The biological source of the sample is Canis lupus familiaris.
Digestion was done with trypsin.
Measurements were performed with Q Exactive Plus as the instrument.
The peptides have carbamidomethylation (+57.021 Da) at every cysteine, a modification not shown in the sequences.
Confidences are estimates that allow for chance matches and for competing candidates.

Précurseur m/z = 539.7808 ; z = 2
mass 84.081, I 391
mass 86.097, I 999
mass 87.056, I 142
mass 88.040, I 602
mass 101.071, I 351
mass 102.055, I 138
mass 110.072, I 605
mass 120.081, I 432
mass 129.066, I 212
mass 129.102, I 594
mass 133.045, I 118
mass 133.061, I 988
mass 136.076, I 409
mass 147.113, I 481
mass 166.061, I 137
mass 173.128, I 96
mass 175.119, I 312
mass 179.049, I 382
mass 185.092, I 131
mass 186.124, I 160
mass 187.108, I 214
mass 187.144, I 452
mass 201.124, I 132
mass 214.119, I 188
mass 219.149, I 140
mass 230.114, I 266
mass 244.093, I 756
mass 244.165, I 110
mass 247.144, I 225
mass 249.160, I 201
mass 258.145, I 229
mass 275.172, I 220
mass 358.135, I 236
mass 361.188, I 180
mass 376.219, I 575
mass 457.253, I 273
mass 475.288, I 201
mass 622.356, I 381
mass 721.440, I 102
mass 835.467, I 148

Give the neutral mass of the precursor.
Take the m/z, subtract 1.00728, multiply what remains by 2, and you get 1077.547 Da.

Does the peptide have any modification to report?
No, none.

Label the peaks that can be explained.
147.11 = y1 +K; 275.17 = y2 +Q; 376.22 = y3 +T; 475.29 = y4 +V; 622.36 = y5 +F; 835.47 = y7 +NV; 244.09 = b2 +DQ; 358.14 = b3 +N; 129.10 = y1-18; 258.15 = y2-17; 88.04 = a1; 361.19 = internal NVF; 84.08 = K-17 immonium; 87.06 = N immonium; 101.07 = Q immonium; 120.08 = F immonium

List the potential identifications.
1. DQNVFVTQK (firm)